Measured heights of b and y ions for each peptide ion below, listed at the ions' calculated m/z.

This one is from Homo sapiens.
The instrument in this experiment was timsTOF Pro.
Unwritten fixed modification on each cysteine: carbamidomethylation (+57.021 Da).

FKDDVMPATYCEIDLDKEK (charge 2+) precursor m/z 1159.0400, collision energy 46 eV
276.171 84 b2
605.293 91 b5
632.361 100 y5
736.333 65 b6
833.386 58 b7
1312.609 31 y10
1581.746 54 y13

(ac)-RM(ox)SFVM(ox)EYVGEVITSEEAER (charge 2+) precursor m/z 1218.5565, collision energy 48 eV
826.359 78 b6
934.448 57 y8
1162.559 100 y10
1217.533 56 b9
1219.580 96 y11

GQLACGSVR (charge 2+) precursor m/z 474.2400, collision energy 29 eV
299.171 21 b3
418.241 42 y4
578.271 100 y5
649.309 88 y6
762.393 62 y7

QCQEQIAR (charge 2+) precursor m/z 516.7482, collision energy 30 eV
289.096 100 b2
487.299 48 y4
616.341 31 y5
744.400 7 y6
904.431 59 y7

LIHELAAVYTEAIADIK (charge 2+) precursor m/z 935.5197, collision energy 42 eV
606.361 39 b5
630.382 54 y6
759.425 55 y7
847.504 100 b8
1264.678 28 y12

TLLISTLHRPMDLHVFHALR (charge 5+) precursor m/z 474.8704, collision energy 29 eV
322.187 77 y5^2
359.240 100 y3
371.722 93 y6^2
440.251 74 y7^2
496.299 83 y4
496.793 36 y8^2
554.307 30 y9^2
643.367 80 y5
742.436 90 y6
746.404 83 y12^2
814.933 60 y13^2
814.951 52 b14^2
871.475 66 y14^2
879.495 32 y7
965.515 44 y16^2
992.579 68 y8

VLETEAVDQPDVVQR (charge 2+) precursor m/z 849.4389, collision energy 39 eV
402.246 100 y3
501.314 81 y4
572.293 60 b5
643.330 41 b6
713.394 100 y6
742.398 79 b7
841.453 92 y7
956.480 84 y8
985.484 81 b9
1055.548 82 y9
1255.628 26 y11

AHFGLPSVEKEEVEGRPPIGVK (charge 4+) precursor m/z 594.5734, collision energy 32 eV
209.103 59 b2
303.203 59 y3
412.261 28 y8^2
526.277 12 b5
526.317 100 y10^2
590.838 50 y11^2
610.392 31 y6
655.359 44 y12^2
719.407 54 y13^2
783.928 48 y14^2
823.515 64 y8
833.462 61 y15^2
876.978 40 y16^2
925.505 39 y17^2
938.473 38 b9

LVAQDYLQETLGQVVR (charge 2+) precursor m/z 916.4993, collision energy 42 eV
373.256 100 y3
527.282 45 b5
558.336 17 y5
671.420 86 y6
690.346 52 b6
772.468 84 y7
901.510 79 y8
931.488 69 b8
1029.569 58 y9
1142.653 72 y10
1305.716 69 y11
1331.684 71 b12
1420.743 60 y12
1619.839 62 y14